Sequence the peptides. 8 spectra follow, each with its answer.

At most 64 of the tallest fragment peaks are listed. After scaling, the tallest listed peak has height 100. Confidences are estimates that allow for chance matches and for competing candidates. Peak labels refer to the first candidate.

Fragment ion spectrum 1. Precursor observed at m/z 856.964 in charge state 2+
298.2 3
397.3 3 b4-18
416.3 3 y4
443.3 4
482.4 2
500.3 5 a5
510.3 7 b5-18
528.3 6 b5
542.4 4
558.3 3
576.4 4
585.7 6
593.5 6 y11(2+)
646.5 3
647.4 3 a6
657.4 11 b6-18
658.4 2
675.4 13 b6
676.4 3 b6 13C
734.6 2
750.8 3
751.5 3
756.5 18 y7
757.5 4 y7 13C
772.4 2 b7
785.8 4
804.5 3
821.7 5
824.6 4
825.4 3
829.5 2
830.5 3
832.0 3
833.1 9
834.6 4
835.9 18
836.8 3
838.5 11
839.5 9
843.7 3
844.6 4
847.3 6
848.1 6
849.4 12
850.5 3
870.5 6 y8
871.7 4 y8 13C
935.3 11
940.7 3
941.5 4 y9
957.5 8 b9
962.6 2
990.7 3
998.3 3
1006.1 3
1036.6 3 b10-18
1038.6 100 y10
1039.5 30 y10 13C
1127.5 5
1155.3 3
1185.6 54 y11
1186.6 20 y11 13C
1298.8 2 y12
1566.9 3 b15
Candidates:
  LVDSIFPANPQDGLVK - 0.99
Modified residues: none
Neutral mass: 1711.913 Da
Order not shown by the fragments: L1-S4, P10-D12, G13-V15

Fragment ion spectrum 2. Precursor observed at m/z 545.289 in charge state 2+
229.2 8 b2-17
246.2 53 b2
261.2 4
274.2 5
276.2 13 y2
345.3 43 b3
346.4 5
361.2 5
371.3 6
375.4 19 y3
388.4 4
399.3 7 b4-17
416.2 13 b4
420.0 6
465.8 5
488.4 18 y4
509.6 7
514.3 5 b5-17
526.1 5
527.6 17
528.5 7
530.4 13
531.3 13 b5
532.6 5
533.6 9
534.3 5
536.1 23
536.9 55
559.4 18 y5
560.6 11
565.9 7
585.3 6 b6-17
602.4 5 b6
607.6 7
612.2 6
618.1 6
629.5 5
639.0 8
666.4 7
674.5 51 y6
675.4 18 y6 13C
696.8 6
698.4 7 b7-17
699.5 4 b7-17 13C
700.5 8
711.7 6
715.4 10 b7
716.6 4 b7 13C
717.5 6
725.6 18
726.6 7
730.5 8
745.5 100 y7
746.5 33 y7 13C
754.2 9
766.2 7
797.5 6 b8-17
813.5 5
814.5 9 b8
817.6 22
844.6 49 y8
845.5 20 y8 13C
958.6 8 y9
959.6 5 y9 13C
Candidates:
  MNVADALVTR - 0.99
Modified residues: none
Neutral mass: 1088.563 Da
Order not shown by the fragments: T9-R10

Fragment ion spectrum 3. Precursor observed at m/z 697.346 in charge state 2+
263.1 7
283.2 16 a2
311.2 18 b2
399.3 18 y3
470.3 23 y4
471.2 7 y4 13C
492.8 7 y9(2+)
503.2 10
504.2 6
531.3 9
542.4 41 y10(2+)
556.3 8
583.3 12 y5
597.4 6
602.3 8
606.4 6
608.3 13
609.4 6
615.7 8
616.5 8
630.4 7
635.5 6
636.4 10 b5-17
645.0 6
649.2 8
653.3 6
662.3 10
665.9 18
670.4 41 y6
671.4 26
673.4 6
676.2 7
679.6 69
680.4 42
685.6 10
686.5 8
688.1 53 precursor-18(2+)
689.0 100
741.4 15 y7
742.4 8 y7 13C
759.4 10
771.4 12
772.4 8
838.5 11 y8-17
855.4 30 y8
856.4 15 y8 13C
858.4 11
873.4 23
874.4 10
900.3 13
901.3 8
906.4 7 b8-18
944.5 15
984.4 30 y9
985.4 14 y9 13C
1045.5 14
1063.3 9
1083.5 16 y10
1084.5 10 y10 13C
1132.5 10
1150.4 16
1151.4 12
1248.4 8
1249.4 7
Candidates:
  YFVENASLASHR - 0.99
Modified residues: none
Neutral mass: 1392.677 Da
Order not shown by the fragments: Y1-F2, S10-R12

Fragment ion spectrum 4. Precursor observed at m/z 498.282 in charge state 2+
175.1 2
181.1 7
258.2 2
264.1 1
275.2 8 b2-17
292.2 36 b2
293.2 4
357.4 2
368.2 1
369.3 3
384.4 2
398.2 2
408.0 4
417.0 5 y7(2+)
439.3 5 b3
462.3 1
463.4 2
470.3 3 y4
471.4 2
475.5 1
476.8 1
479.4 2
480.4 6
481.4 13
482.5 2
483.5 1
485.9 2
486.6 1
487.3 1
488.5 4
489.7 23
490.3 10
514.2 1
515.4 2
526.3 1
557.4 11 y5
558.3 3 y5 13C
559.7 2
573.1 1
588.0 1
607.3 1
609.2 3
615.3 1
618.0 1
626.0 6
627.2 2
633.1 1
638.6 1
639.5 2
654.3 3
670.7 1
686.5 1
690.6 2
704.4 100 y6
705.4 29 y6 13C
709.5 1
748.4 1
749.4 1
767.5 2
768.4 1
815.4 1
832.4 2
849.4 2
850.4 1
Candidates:
  YQFSPLLK - 0.99
Modified residues: none
Neutral mass: 994.549 Da
Order not shown by the fragments: P5-K8

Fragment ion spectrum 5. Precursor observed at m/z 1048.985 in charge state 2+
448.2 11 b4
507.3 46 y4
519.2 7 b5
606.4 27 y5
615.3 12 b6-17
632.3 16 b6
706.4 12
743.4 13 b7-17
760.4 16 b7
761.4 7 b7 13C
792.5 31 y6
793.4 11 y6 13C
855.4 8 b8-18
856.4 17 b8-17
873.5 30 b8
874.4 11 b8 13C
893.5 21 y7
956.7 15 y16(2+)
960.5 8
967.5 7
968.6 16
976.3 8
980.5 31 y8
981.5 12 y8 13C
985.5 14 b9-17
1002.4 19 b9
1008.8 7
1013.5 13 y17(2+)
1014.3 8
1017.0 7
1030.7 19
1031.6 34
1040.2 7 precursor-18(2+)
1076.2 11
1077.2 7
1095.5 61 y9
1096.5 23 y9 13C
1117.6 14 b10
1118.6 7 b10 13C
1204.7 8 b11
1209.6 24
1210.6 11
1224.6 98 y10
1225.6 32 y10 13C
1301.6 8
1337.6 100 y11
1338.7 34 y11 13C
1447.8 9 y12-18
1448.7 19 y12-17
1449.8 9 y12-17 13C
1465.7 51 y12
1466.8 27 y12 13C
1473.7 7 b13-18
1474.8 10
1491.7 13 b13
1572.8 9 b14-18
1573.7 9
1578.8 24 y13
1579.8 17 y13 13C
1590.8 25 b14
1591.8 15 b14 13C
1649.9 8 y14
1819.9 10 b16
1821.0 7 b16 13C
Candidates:
  ANM[+15.9949]DALQLEDSTWVTQMK - 0.99
Modified residues: oxidation on M3
Neutral mass: 2095.955 Da
Order not shown by the fragments: M3-D4, T15-Q16, M17-K18

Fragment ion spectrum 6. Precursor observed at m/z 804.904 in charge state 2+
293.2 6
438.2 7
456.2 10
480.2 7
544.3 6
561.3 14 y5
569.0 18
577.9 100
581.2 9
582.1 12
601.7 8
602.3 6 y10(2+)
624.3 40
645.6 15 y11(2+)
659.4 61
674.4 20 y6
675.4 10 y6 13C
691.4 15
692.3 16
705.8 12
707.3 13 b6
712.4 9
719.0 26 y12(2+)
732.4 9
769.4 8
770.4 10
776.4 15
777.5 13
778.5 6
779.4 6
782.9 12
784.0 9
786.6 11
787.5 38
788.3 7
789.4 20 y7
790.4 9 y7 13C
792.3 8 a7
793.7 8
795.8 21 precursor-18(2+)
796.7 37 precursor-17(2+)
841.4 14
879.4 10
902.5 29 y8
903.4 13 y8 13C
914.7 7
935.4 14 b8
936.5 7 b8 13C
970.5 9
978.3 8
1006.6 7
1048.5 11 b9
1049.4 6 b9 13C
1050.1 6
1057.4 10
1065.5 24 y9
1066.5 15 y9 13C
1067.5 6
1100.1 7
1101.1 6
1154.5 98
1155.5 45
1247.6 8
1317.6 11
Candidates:
  TAFSHYLDITSTPR - 0.99
Modified residues: none
Neutral mass: 1607.793 Da
Order not shown by the fragments: T1-A2, T10-R14

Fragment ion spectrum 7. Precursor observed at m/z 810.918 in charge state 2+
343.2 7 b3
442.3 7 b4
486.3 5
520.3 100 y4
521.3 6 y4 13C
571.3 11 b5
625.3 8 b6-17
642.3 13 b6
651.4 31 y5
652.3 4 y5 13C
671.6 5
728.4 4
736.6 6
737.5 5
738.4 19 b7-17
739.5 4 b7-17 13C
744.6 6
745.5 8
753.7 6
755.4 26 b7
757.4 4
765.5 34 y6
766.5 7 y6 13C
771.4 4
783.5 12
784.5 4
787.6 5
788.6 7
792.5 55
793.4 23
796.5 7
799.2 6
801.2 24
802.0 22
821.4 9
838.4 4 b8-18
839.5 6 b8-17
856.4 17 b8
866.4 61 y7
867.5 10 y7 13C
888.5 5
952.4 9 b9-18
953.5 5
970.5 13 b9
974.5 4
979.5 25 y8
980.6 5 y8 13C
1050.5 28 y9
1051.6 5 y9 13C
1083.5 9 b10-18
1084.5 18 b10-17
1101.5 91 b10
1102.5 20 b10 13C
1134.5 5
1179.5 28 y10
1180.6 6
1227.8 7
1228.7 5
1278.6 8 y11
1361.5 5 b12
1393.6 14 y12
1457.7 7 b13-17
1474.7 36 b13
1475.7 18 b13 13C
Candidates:
  NLDVEALTNMPYLK - 0.99
Modified residues: none
Neutral mass: 1619.821 Da
Order not shown by the fragments: N1-L2, P11-Y12

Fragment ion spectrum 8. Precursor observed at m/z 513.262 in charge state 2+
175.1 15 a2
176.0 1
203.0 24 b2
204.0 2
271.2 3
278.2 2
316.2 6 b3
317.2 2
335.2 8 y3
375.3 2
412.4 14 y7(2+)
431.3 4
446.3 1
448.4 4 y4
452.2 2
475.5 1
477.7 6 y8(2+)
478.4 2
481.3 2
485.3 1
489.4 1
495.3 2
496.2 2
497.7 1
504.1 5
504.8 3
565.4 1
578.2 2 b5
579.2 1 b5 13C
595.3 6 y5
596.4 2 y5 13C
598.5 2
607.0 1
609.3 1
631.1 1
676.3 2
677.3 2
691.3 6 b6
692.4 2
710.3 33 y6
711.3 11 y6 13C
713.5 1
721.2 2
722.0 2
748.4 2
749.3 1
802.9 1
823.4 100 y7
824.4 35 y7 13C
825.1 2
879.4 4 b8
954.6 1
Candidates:
  AMLDFIGMK - 0.99
Modified residues: none
Neutral mass: 1024.509 Da
Order not shown by the fragments: G7-M8

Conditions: organism=Magallana gigas. Sample conditions: material: gill mitochondria; extract: phosphoprotein-enriched mitochondrial proteins. The digesting enzyme was trypsin. Fragments were measured at unit resolution, so match them within 0.5 m/z.